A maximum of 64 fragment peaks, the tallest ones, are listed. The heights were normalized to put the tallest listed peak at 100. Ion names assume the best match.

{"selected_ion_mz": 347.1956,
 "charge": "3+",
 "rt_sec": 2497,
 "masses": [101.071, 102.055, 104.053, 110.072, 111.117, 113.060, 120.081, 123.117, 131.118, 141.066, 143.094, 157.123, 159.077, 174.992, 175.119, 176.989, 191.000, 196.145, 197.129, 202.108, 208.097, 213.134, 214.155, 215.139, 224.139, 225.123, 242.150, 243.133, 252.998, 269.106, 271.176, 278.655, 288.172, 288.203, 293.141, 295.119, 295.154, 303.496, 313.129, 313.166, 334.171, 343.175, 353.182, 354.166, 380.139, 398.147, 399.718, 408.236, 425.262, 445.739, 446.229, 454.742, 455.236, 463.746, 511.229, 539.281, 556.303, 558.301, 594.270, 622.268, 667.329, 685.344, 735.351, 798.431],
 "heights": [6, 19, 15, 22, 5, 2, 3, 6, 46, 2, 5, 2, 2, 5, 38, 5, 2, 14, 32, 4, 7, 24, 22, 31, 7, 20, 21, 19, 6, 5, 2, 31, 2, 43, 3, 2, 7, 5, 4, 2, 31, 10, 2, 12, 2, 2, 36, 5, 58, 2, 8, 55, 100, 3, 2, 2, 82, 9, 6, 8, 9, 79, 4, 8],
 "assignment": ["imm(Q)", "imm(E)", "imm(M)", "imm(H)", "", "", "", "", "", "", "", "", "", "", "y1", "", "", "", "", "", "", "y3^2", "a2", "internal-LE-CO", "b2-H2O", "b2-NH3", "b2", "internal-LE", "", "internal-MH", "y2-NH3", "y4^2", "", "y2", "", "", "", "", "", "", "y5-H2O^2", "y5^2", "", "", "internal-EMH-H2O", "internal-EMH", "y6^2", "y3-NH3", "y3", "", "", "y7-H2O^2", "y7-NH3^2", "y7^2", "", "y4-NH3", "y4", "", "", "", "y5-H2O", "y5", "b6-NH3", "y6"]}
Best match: LQLEMHLR, 0.99
Elemental formula: C45H78N14O12S
Calculated monoisotopic mass: 1038.5644 Da
Precursor error: +0.5 ppm
Explained intensity: 79%
Cleavages seen: 7 of 7
Protein: Kinesin-like protein KIF20A (KIF20A, O95235)
Taxon: Homo sapiens
Measured neutral mass: 1038.565 Da
Order taken from the database: none

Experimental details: Sample: Homo sapiens. The proteins were cleaved with trypsin. Precursors were fragmented using HCD.